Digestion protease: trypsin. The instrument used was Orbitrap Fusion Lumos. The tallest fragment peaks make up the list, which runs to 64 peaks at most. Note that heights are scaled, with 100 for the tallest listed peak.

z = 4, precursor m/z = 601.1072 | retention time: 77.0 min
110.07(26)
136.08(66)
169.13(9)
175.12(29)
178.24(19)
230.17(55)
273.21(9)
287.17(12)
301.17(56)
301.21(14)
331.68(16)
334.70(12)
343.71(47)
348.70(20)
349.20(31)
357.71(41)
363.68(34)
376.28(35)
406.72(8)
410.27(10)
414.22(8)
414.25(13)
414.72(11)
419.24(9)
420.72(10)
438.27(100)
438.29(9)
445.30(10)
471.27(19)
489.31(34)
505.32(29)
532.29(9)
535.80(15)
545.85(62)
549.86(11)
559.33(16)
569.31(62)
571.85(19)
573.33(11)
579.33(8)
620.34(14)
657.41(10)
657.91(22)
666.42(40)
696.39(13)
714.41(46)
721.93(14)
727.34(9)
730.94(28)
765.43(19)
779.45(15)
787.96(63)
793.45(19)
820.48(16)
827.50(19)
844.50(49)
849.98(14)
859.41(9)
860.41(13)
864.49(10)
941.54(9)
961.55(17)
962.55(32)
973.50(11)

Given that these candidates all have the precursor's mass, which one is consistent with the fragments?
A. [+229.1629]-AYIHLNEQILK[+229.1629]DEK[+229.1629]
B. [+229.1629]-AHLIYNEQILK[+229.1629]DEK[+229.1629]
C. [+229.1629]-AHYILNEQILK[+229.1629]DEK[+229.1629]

Final answer: C, [+229.1629]-AHYILNEQILK[+229.1629]DEK[+229.1629]. Count the b and y ions that match: 17 for A, 15 for B and 19 for C.

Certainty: near certain
Peaks accounted for: 376.28 -> y1, 505.32 -> y2, 620.34 -> y3, 489.31 -> y4²⁺, 545.85 -> y5²⁺, 666.42 -> y7²⁺, 730.94 -> y8²⁺, 787.96 -> y9²⁺, 844.50 -> y10²⁺, 301.21 -> b1, 438.27 -> b2, 301.17 -> b3²⁺, 714.41 -> b4, 357.71 -> b4²⁺, 827.50 -> b5, 414.25 -> b5²⁺, 941.54 -> b6, 471.27 -> b6²⁺, 535.80 -> b7²⁺, 657.41 -> y7-H2O²⁺, 657.91 -> y7-NH3²⁺, 721.93 -> y8-H2O²⁺, 779.45 -> y9-NH3²⁺, 273.21 -> a1, 410.27 -> a2, 573.33 -> a3, 110.07 -> imm. H, 136.08 -> imm. Y, 230.17 -> cleaved tag